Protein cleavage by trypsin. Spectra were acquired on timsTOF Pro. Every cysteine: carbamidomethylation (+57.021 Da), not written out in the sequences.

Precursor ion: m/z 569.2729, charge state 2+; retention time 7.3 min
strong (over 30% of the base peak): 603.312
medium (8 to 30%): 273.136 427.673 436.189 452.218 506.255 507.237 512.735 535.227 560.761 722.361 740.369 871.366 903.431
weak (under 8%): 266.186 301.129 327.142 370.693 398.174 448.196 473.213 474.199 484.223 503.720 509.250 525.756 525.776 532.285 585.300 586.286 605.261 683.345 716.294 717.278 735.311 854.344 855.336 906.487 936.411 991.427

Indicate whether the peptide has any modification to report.
No.

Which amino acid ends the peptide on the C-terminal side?
That is lysine (K).

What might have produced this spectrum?
SFYHPSNTGK
Confidence: 99%

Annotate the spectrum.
[(603.312, "y6"), (740.369, "y7"), (722.361, "y7-H2O"), (903.431, "y8"), (507.237, "a4"), (560.761, "precursor-NH3++"), (452.218, "y8++"), (535.227, "b4"), (273.136, "YH-CO internal"), (506.255, "y5"), (398.174, "b3"), (525.756, "y9++"), (370.693, "y7++"), (585.300, "y6-H2O"), (586.286, "y6-NH3"), (991.427, "b9"), (448.196, "FYH internal"), (301.129, "YH internal")]